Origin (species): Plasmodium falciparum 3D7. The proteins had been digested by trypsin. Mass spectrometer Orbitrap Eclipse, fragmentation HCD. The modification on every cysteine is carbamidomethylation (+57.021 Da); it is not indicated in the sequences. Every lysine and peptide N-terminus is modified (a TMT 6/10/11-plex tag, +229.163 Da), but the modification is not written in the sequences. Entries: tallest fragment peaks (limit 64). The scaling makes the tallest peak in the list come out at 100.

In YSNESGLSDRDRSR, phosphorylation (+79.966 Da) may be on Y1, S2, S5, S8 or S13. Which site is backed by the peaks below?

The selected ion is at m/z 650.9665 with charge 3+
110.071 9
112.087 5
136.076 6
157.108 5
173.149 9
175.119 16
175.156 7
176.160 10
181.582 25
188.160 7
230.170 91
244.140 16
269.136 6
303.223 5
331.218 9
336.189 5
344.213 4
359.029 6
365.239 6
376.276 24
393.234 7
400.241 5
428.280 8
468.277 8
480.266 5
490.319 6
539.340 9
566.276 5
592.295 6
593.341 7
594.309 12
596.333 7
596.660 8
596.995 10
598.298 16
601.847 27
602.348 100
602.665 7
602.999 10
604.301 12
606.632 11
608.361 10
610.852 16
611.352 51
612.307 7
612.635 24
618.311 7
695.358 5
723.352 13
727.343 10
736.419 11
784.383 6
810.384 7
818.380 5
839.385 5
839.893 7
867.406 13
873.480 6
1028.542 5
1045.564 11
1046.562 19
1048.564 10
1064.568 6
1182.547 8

S13 bears the modification, and the peptide is YSNESGLSDRDRS[+79.9663]R. b11^2 at 727.343 and b9 at 1182.547 can be matched with the modification on S13, but not with it on S8. For b11^2 at 727.343, b6 at 867.406 and b9 at 1182.547, S13 gives a match and placement on S5 gives none. Localization to S13 is in line with b3 at 594.309, b4 at 723.352 and b6 at 867.406; localization to S2 is not.

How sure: 99%
Peaks accounted for: imm. R-17 = 112.087 | imm. Y = 136.076 | y1-18 = 157.108 | y1 = 175.119 | tag ion = 230.170 | y2-98 = 244.140 | y5-98^2 = 336.189 | a1 = 365.239 | b1 = 393.234 | y3-98 = 400.241 | b2 = 480.266 | b3 = 594.309 | prec-98^3 = 618.311 | a4 = 695.358 | b4 = 723.352 | b11^2 = 727.343 | b5 = 810.384 | b6 = 867.406 | b9 = 1182.547